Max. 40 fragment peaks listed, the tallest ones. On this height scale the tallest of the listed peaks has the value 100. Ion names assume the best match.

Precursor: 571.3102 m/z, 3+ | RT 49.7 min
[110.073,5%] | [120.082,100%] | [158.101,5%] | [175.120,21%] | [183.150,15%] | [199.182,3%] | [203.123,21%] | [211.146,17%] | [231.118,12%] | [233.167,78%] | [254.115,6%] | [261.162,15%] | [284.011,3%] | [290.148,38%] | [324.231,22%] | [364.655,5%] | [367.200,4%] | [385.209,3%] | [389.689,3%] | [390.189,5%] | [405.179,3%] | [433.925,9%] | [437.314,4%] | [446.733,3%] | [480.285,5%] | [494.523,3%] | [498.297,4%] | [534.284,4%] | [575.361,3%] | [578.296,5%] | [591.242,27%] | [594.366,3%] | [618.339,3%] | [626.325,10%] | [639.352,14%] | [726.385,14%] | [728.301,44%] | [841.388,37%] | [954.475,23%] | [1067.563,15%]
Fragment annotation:
  175.120 y1 +R
  290.148 y2 +D
  405.179 y3 +D
  591.242 y5 +GE
  728.301 y6 +H
  364.655 y6 2+
  841.388 y7 +L
  954.475 y8 +I
  1067.563 y9 +L
  534.284 y9 2+
  639.352 y11 2+ +PL
  726.385 y13 2+ +SS
  261.162 b2 +FL
  233.167 a2
  183.150 internal-PL-CO
  211.146 internal-PL
  324.231 internal-PLL
  385.209 internal-LSSP
  437.314 internal-PLLI
  110.073 imm. H
  120.082 imm. F
Candidate sequences: {"FLSSPLLILHGEDDR": 0.99}
Precursor mass error: +8.6 ppm
Intensity explained: 82%
Source protein: Protein ABHD12B (ABHD12B, Q7Z5M8)
Taxon: Homo sapiens
Residues the ladder does not order: F1-L2, P5-L6, G11-E12

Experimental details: The sample was sourced from Homo sapiens. enzyme=trypsin. Frag. method: HCD.